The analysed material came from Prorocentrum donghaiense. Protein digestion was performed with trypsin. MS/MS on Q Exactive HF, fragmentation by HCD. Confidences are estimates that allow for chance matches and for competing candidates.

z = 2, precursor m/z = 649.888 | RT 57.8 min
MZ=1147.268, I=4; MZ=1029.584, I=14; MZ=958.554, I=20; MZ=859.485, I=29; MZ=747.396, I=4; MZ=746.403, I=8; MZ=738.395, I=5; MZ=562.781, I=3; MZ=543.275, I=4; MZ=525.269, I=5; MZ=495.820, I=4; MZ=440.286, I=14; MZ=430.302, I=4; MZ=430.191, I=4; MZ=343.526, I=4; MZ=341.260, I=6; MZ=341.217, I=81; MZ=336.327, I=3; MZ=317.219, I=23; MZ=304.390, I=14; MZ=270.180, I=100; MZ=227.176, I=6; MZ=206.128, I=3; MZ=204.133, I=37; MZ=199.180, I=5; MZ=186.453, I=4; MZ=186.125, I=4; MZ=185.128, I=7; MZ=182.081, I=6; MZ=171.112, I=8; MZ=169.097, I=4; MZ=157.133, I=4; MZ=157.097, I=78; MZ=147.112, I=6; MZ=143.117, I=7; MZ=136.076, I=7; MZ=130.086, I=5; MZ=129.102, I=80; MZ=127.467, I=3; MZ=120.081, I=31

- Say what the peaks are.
  129.102 a1
130.086 y1-NH3
143.117 int. AV-CO
147.112 y1
157.097 b1
157.133 int. LA-CO
171.112 int. AV
185.128 int. LA
186.125 y2-H2O
199.180 int. LI-CO
204.133 y2
227.176 int. LI
270.180 b2
317.219 y3
341.217 b3
430.191 int. LDNS
430.302 y4
440.286 b4
746.403 y7
859.485 y8
958.554 y9
1029.584 y10

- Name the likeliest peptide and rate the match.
  1) [Carbamyl]-ILAVLDNSLIGK: 90%

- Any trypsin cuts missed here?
  Zero.